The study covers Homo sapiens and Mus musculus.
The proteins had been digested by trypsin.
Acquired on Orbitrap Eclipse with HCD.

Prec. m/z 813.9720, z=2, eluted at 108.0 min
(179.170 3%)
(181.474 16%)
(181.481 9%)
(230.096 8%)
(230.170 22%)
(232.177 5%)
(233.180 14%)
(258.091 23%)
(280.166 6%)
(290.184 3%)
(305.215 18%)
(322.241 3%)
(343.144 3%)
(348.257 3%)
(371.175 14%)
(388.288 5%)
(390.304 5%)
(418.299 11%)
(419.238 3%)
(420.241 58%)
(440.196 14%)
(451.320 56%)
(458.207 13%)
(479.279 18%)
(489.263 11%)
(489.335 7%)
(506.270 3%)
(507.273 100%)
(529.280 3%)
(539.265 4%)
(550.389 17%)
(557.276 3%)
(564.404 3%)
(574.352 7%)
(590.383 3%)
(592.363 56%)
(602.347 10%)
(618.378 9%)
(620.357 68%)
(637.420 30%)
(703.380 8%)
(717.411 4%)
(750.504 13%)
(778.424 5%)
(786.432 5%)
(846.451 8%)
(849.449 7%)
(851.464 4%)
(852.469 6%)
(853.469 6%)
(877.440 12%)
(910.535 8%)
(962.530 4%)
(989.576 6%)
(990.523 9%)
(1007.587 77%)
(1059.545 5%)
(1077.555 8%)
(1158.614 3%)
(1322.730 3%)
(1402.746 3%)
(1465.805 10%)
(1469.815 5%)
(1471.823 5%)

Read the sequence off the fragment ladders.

Precursor at m/z 813.9720 and 2+, hence neutral mass 1625.929 Da.

y-ion ladder, read starting at the C-terminus, from H2O plus a proton (19.018):
y1 451.320: +432.302 = K(+304.21)
y2 550.389: +99.069 = V
y3 637.420: +87.031 = S
y4 750.504: +113.084 = L/I
y5 910.535: +160.031 = C(+57.02)
y6 1007.587: +97.052 = P
Step from the final y ion to the whole peptide (MH+): 619.35 = a gap, not read here

b ladder, starting at 1.007 for a proton, read from the N-terminus:
b1 420.241: +419.234 = D with the terminal +304.21
b2 507.273: +87.032 = S
b3 620.357: +113.084 = L/I
b4 717.411: +97.054 = P
b5 877.440: +160.029 = C(+57.02)
b6 990.523: +113.083 = L/I
b7 1077.555: +87.032 = S
How far from the last b ion to MH+ minus water? 531.37 = a gap that fits K(+304.21) + V (order open)

The peptide that matches is [TMTpro]-DSIPC[Carbamidomethyl]LSVK[TMTpro], with a calculated mass of 1625.931 Da. Note that the steps do not separate L from I.

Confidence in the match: 99%
Peak identities:
- y1, 451.320
- y2, 550.389
- y3, 637.420
- y4, 750.504
- y5, 910.535
- y6, 1007.587
- b1, 420.241
- b2, 507.273
- b3, 620.357
- b4, 717.411
- b5, 877.440
- b6, 990.523
- b7, 1077.555
- y6-H2O, 989.576
- b2-H2O, 489.263
- b3-H2O, 602.347
- b7-H2O, 1059.545
- b8-H2O, 1158.614
- a2, 479.279
- a3, 592.363
- a5, 849.449
- a6, 962.530
- internal-PC[Carbamidomethyl]-CO, 230.096
- internal-PC[Carbamidomethyl], 258.091
- internal-IPC[Carbamidomethyl], 371.175
- internal-SIPC[Carbamidomethyl], 458.207
- internal-PC[Carbamidomethyl]LSV, 557.276
- cleaved tag, 305.215